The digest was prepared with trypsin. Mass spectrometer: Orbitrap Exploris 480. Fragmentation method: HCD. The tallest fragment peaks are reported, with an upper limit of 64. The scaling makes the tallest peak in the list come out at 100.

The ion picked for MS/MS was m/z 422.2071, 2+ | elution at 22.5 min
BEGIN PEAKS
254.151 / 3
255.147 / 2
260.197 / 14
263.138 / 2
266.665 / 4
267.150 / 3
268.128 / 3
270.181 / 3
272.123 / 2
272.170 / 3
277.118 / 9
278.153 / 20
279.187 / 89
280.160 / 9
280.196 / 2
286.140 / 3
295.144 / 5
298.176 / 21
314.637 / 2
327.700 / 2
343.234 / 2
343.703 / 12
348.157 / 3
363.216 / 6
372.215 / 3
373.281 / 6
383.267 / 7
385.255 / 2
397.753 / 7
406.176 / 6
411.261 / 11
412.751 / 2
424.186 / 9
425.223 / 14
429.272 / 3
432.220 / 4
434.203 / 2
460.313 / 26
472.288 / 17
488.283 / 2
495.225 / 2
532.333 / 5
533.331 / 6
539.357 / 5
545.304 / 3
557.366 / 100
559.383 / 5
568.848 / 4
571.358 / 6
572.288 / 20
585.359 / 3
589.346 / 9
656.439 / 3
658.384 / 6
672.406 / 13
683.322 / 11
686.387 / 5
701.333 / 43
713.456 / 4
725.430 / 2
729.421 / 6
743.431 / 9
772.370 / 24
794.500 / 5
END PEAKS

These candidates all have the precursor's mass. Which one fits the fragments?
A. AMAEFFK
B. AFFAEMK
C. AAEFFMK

C - AAEFFMK. b and y ions matched: 1 for A, 2 for B and 6 for C.

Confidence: confident, 99%
Peak assignments: b3 = 272.123 | y2 = 278.153 | int AEF = 348.157 | int EFF-H2O = 406.176 | int EFF = 424.186 | y3 = 425.223 | int AEFF = 495.225 | y4 = 572.288 | y5-H2O = 683.322 | y5 = 701.333 | y6 = 772.370